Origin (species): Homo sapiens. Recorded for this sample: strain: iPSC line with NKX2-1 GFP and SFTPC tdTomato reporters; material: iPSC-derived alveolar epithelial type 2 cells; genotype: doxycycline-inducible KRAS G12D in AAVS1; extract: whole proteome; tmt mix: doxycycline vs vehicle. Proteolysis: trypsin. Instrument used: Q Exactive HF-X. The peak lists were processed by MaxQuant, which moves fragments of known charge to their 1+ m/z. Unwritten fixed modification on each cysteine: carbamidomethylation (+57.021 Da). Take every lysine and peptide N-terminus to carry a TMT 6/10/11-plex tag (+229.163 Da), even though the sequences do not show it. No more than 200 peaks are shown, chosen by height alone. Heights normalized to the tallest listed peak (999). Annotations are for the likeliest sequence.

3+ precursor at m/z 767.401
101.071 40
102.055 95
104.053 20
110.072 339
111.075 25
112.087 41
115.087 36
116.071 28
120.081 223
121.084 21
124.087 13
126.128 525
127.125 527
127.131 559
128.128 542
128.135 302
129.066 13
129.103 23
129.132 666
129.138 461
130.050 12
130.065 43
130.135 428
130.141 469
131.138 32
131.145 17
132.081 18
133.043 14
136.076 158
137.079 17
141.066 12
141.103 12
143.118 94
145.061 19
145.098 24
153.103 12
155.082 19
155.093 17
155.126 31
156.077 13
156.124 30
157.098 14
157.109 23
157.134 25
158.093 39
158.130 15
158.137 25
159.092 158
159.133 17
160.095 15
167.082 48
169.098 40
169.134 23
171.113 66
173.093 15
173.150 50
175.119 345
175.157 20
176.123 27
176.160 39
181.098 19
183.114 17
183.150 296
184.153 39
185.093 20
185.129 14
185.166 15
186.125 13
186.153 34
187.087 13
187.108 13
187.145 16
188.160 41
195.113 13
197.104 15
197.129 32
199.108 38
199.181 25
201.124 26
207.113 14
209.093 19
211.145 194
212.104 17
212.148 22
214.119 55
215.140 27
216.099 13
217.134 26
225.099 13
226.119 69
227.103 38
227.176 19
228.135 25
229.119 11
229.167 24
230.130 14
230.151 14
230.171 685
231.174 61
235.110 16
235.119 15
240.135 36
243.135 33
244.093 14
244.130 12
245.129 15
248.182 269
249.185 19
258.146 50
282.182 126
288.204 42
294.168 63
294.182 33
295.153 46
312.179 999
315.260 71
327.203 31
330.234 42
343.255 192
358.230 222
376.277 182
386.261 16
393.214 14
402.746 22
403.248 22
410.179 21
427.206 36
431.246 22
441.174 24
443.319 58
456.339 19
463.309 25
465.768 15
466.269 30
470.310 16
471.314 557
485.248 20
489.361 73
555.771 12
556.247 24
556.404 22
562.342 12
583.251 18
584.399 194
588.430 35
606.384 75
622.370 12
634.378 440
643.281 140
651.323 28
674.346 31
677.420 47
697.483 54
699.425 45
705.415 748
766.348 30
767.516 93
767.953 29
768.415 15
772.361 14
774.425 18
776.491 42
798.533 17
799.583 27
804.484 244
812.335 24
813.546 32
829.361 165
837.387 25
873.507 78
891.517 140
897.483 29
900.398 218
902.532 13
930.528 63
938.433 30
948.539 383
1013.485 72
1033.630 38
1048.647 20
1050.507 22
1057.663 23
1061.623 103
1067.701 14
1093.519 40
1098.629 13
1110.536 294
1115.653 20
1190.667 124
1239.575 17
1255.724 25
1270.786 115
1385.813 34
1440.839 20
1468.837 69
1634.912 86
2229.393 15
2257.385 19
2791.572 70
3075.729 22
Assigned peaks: 175.119: y1 +R | 312.179: y2 +H | 427.206: y3 +D | 556.247: y4 +E | 643.281: y5 +S | 829.361: y6 +W | 900.398: y7 +A | 1013.485: y8 +L | 1110.536: y9 +P | 555.771: y9^2+ | 1239.575: y10 +E | 343.255: b1 +L | 471.314: b2 +Q | 634.378: b3 +Y | 705.415: b4 +A | 804.484: b5 +V | 891.517: b6 +S | 948.539: b7 +G | 1061.623: b8 +L | 1190.667: b9 +E | 157.109: y1-18 | 158.093: y1-17 | 294.168: y2-18 | 295.153: y2-17 | 410.179: y3-17 | 812.335: y6-17 | 1093.519: y9-17 | 873.507: b6-18 | 930.528: b7-18 | 315.260: a1 | 443.319: a2 | 606.384: a3 | 677.420: a4 | 776.491: a5 | 1033.630: a8 | 143.118: int. AV-28 | 145.061: int. SG | 157.134: int. LA-28 | 169.098: int. VS-18 | 171.113: int. AV | 183.150: int. PL-28 | 185.129: int. LA | 187.108: int. VS | 199.108: int. EP-28 | 207.113: int. YA-28 | 209.093: int. EP-18 | 211.145: int. PL | 215.140: int. LE-28 | 226.119: int. VSG-18 | 227.103: int. EP | 235.110: int. YA | 240.135: int. AVS-18 | 243.135: int. LE | 244.130: int. VSG | 258.146: int. AVS | 282.182: int. PLA | 101.071: immonium Q | 102.055: immonium E | 110.072: immonium H | 112.087: immonium R-17 | 136.076: immonium Y | 159.092: immonium W | 230.171: cleaved tag | 126.128: reporter ion | 127.125: reporter ion | 127.131: reporter ion | 128.128: reporter ion | 128.135: reporter ion | 129.132: reporter ion | 129.138: reporter ion | 130.135: reporter ion | 130.141: reporter ion | 131.138: reporter ion | 131.145: reporter ion | 111.075: immonium H isotope | 137.079: immonium Y isotope | 160.095: immonium W isotope | 176.123: y1 isotope | 184.153: int. PL-28 isotope | 212.148: int. PL isotope | 231.174: cleaved tag isotope
Best hit: LQYAVSGLEPLAWSEDHR - 99%
Mods: only the fixed ones
Calculated monoisotopic mass: 2299.1800 Da
Bonds covered: 17 of 17
Taxon: Homo sapiens
Precursor neutral mass: 2299.181 Da
Stretches of unproven order: none